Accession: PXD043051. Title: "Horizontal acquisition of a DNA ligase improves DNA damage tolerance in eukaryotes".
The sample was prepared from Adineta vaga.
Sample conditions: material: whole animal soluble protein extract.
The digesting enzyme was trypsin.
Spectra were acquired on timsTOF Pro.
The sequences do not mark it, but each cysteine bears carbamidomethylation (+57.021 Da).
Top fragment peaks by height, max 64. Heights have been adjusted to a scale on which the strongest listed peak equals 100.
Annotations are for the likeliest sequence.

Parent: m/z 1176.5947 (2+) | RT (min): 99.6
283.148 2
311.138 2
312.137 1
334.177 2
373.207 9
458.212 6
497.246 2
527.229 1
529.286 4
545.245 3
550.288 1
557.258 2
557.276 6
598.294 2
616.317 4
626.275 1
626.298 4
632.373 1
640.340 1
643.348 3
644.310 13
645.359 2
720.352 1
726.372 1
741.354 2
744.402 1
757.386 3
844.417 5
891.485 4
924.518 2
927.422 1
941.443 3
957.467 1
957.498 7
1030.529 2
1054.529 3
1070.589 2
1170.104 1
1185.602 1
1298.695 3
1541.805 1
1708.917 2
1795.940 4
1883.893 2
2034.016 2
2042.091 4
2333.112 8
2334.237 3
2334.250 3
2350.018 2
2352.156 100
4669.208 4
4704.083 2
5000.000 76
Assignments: y3 (373.207), y6 (643.348), y7 (757.386), y8 (844.417), y9 (957.498), y10 (1070.589), y11 (1185.602), y12 (1298.695), y16 (1708.917), y17 (1795.940), y19 (2042.091), b2 (311.138), b3 (458.212), b4 (557.276), b5 (644.310), b6 (741.354), b8 (941.443), b9 (1054.529), b5-18 (626.298), a2 (283.148), a4 (529.286), a5 (616.317), int(FVS) (334.177)
Peptide call: FYFVSPAELLDILSNGNVPEK, strong, 90%
PTMs: none | Mass error: -12.8 ppm